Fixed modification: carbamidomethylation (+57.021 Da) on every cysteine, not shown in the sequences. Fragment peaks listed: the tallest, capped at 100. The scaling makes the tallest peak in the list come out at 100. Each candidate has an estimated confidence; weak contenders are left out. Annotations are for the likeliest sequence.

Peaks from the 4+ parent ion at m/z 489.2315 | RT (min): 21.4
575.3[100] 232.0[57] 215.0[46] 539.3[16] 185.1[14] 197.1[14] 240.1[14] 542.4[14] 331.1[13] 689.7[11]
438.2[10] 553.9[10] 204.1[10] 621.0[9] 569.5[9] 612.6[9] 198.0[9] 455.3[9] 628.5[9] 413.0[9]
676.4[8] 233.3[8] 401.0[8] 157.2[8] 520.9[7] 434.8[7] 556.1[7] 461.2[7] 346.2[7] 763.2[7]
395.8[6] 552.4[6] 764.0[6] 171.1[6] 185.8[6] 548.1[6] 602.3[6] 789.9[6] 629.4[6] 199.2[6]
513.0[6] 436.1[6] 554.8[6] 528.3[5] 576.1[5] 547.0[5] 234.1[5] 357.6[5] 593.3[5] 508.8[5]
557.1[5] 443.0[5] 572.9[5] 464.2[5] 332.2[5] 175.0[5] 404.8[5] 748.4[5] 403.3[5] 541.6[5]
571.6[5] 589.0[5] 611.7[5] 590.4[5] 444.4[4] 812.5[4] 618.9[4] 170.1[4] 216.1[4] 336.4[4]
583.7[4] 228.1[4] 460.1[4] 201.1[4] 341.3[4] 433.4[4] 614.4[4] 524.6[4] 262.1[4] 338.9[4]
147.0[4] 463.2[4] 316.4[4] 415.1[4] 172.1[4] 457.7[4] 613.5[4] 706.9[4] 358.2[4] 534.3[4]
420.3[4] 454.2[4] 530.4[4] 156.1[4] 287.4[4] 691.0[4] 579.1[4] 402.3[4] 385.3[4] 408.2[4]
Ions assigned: 575.3 is y14^3; 232.0 is b2; 539.3 is y4; 331.1 is b3; 689.7 is y11^2; 204.1 is a2; 621.0 is y10^2; 628.5 is y15^3; 676.4 is y5
Putative IDs:
* ACVVM(+15.99)HEALHNHYTQK [confident]
Modifications: oxidation on M5
Share of listed intensity explained: 29%
Measured neutral mass: 1952.897 Da
Specificity: one end was not made by the enzyme

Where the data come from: Organism(s): Ovis aries. Sample details: strain: Ile-de-France; material: granulosa cells from preovulatory follicles; fraction: gel band 2. The enzyme used for digestion was trypsin. Spectra were acquired on LTQ Orbitrap Velos. Expect fragment mass errors of up to 0.5 m/z.